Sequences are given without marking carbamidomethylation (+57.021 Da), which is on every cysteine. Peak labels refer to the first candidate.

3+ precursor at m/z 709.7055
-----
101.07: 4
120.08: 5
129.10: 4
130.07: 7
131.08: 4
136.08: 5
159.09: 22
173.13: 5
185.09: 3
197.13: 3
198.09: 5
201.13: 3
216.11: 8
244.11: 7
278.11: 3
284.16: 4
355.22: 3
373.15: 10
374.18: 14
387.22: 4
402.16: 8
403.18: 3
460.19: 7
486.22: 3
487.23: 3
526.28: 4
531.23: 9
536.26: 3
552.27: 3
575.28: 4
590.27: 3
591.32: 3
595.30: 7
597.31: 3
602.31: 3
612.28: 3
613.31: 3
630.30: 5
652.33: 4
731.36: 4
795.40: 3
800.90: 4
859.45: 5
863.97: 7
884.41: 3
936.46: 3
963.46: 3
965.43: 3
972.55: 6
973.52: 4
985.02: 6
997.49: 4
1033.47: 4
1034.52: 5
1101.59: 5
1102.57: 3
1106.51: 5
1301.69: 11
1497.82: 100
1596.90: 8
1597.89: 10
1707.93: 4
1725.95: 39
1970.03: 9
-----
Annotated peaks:
- 731.36: y6
- 859.45: y7
- 972.55: y8
- 1101.59: y9
- 1301.69: y11
- 1497.82: y13
- 1596.90: y14
- 1725.95: y15
- 985.02: y17++
- 630.30: b6
- 129.10: y1-H2O
- 1707.93: y15-H2O
- 198.09: b3-H2O
- 612.28: b6-H2O
- 131.08: a2
- 173.13: internal SI-CO
- 197.13: internal VP
- 201.13: internal SI
- 216.11: internal GW-CO
- 244.11: internal GW
- 373.15: internal GWE
- 460.19: internal SGWE
- 159.09: immonium W
- 1597.89: y14 isotope
Matches:
* ASGWEVPVSIELKRPNGCK (0.99)
Molecular formula: C93H151N27O28S
Calculated monoisotopic mass: 2126.0943 Da
Matched intensity: 62%
Bond coverage: 9 of 18
Species: Cucumis melo

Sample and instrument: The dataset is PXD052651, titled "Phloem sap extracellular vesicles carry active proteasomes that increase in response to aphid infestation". The sample was obtained from Cucumis melo var. momordica. The study characterises the proteome of extracellular vesicles isolated from melon phloem sap and asks how it changes in response to aphid infestation. Vesicle samples from aphid-infested and non-infested plants were analysed; each run holds two pooled samples, with two runs per condition. Sample details: material: phloem sap extracellular vesicles. The digestion used trypsin. Instrument = TripleTOF 5600.